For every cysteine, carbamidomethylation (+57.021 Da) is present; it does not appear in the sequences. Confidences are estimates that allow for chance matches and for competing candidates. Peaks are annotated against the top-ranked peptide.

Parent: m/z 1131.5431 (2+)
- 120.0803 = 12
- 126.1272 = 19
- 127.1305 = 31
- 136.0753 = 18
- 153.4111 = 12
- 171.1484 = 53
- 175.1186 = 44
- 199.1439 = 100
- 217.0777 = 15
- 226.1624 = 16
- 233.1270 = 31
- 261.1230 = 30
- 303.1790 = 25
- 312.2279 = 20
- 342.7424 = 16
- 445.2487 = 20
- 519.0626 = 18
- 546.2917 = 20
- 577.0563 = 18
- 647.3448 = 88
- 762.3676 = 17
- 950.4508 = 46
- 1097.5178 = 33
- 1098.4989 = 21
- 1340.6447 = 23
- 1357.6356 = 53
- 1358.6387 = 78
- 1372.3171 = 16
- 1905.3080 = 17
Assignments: y1 +R at 175.12; y2 +Q at 303.18; y4 +AA at 445.25; y5 +T at 546.29; y6 +T at 647.34; y7 +D at 762.37; y9 +ST at 950.45; y10 +F at 1097.52; y12 +PY at 1357.64; b2 +VV at 199.14; b3 +I at 312.23; a2 at 171.15; internal-PY-CO at 233.13; internal-PY at 261.12; Imm-F at 120.08; Imm-Y at 136.08; y12 M+1 at 1358.64
Putative IDs:
  VVIFGGGAGM[Oxidation]PYFSTDTTAAQR	very strong
Elemental formula: C100H152N26O32S
Calculated monoisotopic mass: 2261.0787 Da
Precursor error: -3.1 ppm
Matched intensity: 76%
Bonds covered: 11 of 21
Protein: Uridylate kinase (pyrH, A0AA45R7R3)
Residues: 119-140
Protein's organism: Actinosynnema pretiosum
Precursor neutral mass: 2261.072 Da
Stretches of unproven order: F4-M10, P11-Y12, S14-T15

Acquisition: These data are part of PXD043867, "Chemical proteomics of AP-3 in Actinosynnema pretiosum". The sample derives from Actinosynnema pretiosum. The study asks which proteins of the ansamitocin P-3 (AP-3) producer Actinosynnema pretiosum bind its own product. Cell lysates were photo-crosslinked with an AP-3-derived diazirine-alkyne probe (QG-YNE) or a control probe lacking AP-3 (dead-YNE), enriched on streptavidin, and compared by TMT 2-plex in three assays with different UV exposure times. Experimental condition: strain: ATCC 31280; material: mycelium cell lysate; genotype: wild type; extract: photoaffinity probe pull-down, streptavidin enrichment; tmt mix: dead-YNE control probe (126) and QG-YNE AP-3 probe (127). Digestion enzyme: trypsin. Fragmentation by HCD; spectra measured on Orbitrap Fusion Lumos.